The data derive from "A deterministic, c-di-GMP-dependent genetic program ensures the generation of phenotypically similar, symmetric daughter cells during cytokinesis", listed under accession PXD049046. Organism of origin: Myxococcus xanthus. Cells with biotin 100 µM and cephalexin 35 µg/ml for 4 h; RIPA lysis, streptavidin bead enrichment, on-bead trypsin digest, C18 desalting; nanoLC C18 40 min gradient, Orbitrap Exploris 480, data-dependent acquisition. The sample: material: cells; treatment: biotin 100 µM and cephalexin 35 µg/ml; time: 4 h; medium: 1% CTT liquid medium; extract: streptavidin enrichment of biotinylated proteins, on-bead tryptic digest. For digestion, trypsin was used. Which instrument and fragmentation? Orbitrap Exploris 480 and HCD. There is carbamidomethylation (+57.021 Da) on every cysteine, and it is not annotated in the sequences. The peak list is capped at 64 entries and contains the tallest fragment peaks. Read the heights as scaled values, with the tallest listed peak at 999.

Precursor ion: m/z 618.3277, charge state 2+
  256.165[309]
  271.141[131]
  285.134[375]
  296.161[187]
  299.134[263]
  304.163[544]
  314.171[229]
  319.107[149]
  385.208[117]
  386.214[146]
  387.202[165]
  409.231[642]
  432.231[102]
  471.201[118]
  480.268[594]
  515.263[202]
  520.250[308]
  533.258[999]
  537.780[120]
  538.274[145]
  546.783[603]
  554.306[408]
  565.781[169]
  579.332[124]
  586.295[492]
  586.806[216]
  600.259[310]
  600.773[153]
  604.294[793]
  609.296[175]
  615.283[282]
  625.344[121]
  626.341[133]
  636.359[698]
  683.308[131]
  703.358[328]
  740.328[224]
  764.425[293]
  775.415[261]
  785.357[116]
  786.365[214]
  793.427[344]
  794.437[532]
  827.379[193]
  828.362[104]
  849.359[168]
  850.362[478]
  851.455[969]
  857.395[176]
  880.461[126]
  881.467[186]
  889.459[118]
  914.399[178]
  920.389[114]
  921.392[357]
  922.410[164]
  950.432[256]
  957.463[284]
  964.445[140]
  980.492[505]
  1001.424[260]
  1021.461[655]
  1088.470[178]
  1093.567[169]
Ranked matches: {"AALESQGVAPHR": "99%"}
Modifications: none | Elemental formula: C52H86N18O17 | Precursor mass error: -0.8 ppm | Matched intensity: 26% | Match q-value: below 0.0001
Labelled peaks: y3+ 409.23 | y4+ 480.27 | y5+ 579.33 | y6+ 636.36 | y7+ 764.43 | y8+ 851.46 | y9+ 980.49 | y10+ 1093.57 | b3+ 256.17 | b4+ 385.21 | internal ALE-H2O 296.16 | internal ALE 314.17
Apparently also in the isolation window: FSSSSGYGGGSSR [z=2] - y6+ 520.25 | y7+ 683.31 | y8+ 740.33 | y10+ 914.40 | y11+ 1001.42